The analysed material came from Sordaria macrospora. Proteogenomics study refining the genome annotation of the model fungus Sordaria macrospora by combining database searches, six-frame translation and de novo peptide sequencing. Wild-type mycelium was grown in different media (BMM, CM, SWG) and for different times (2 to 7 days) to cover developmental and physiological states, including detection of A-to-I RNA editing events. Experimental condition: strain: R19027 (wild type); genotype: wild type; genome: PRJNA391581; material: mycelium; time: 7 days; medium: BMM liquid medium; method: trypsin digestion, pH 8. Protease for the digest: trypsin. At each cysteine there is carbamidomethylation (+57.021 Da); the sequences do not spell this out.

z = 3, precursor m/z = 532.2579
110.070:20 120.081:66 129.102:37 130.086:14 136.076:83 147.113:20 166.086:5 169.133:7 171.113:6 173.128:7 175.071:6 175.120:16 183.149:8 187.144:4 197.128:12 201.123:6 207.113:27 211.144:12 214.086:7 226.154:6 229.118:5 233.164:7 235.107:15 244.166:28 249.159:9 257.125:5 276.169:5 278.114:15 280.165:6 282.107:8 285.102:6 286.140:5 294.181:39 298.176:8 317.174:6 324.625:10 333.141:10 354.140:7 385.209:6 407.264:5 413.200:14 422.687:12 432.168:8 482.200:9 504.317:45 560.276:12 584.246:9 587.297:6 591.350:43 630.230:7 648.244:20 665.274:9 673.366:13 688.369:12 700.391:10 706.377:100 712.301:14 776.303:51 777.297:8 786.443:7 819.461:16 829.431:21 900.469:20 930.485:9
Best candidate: FM(ox)HTDQIDSPLFK (confidence 0.99)
Mods: oxidation on M2 | Molecular formula: C72H107N17O22S | Calculated mass: 1593.7497 Da | Precursor error: +1.3 ppm | Share of listed intensity explained: 60% | Cleavages seen: 9 of 12 | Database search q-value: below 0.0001 | Protein: ubiquitinyl hydrolase 1 (SMACR_08750, A0A8S9A009) | Organism: Sordaria macrospora
Explained peaks:
110.070 20 imm H
120.081 66 imm F
129.102 37 y1-H2O
130.086 14 y1-NH3
136.076 83 none
147.113 20 y1
166.086 5 none
169.133 7 none
171.113 6 none
173.128 7 none
175.071 6 none
175.120 16 none
183.149 8 internal PL-CO
187.144 4 none
197.128 12 none
201.123 6 internal ID-CO
207.113 27 none
211.144 12 internal PL
214.086 7 none
226.154 6 none
229.118 5 internal ID
233.164 7 none
235.107 15 none
244.166 28 none
249.159 9 none
257.125 5 none
276.169 5 y2-H2O
278.114 15 none
280.165 6 internal SPL-H2O
282.107 8 none
285.102 6 internal M(ox)H
286.140 5 none
294.181 39 y2
298.176 8 internal SPL
317.174 6 none
324.625 10 b5^2
333.141 10 none
354.140 7 internal HTD
385.209 6 none
407.264 5 y3
413.200 14 internal IDSP
422.687 12 none
432.168 8 b3
482.200 9 internal HTDQ
504.317 45 y4
560.276 12 none
584.246 9 b5-CH4SO
587.297 6 none
591.350 43 y5
630.230 7 b5-H2O
648.244 20 b5
665.274 9 none
673.366 13 none
688.369 12 y6-H2O
700.391 10 none
706.377 100 y6
712.301 14 b6-CH4SO
776.303 51 b6
777.297 8 none
786.443 7 none
819.461 16 y7
829.431 21 none
900.469 20 none
930.485 9 y8-NH3